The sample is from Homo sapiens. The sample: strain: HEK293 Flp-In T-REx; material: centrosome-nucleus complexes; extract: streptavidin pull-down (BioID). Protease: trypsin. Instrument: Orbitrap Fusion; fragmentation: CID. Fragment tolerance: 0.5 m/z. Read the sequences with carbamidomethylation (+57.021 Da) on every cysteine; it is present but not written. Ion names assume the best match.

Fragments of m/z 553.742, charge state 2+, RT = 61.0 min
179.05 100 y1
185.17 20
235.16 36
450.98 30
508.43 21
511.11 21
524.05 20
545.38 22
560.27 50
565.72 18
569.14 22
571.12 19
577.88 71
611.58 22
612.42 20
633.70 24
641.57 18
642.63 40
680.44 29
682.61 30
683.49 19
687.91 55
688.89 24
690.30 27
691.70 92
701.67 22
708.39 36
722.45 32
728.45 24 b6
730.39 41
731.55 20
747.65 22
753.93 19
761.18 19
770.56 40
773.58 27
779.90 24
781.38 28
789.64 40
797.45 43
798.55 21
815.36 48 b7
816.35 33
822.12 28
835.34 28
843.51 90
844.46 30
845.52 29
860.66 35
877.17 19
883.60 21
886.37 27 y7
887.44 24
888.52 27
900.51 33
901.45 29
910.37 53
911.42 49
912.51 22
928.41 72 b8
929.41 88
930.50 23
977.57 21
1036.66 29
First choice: GYPHLCSIC - medium
Precursor neutral mass: 1105.469 Da